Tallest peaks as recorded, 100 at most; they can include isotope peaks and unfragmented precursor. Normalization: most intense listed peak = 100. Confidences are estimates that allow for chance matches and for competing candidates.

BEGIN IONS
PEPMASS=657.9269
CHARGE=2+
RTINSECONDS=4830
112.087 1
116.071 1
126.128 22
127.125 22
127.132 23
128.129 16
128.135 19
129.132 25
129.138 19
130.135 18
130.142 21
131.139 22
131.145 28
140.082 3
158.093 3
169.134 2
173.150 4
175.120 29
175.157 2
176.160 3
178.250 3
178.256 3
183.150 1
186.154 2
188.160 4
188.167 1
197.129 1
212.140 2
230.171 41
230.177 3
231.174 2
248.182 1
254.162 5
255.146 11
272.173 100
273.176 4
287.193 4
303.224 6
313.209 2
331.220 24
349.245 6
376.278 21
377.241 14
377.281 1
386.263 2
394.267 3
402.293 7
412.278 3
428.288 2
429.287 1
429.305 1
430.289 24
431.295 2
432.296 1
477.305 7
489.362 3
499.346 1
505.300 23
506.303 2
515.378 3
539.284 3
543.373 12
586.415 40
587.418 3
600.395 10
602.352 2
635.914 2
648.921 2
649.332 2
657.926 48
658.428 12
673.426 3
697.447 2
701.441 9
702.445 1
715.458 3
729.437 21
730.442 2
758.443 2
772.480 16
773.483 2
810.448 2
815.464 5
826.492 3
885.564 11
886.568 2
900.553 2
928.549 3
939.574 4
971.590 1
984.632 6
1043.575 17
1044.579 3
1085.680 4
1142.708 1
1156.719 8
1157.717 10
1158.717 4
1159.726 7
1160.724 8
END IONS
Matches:
#1 [+229.1629]-TVIGEPIK[+229.1629], 0.99
Mods: a TMT 6/10/11-plex tag on the N-terminus and a TMT 6/10/11-plex tag on K8 | Precursor mass error: +5.2 ppm | Matched intensity: 62% | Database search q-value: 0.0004 | Measured neutral mass: 1313.839 Da
Interpreted peaks: 657.926 (precursor++) | 230.171 (intact tag) | 586.415 (y3) | 131.145 (reporter ion) | 129.132 (reporter ion) | 331.220 (b1) | 430.289 (b2) | 127.132 (reporter ion) | 126.128 (reporter ion) | 127.125 (reporter ion) | 131.139 (reporter ion) | 376.278 (y1) | 729.437 (b5) | 130.142 (reporter ion) | 129.138 (reporter ion) | 128.135 (reporter ion) | 130.135 (reporter ion) | 128.129 (reporter ion) | 772.480 (y5) | 543.373 (b3) | 658.428 (precursor++ isotope) | 885.564 (y6) | 600.395 (b4) | 701.441 (a5) | 402.293 (a2) | 303.224 (a1) | 984.632 (y7) | 939.574 (b7) | 826.492 (b6) | 515.378 (a3) | 587.418 (y3 isotope) | 715.458 (y4) | 412.278 (b2-H2O) | 489.362 (y2) | 730.442 (b5 isotope) | 648.921 (precursor-H2O++) | 431.295 (b2 isotope) | 697.447 (y4-H2O) | 773.483 (y5 isotope) | 231.174 (intact tag isotope) | 886.568 (y6 isotope) | 377.281 (y1 isotope) | 702.445 (a5 isotope)

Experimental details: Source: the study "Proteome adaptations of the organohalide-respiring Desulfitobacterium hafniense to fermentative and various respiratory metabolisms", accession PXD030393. Sample origin: Desulfitobacterium hafniense DCB-2. Conditions of this sample: strain: DCB-2; material: cells; extract: OFF-Gel peptide fraction; fraction: 06. For digestion, trypsin was used. Spectra were acquired by HCD fragmentation; the instrument was Orbitrap Fusion Lumos.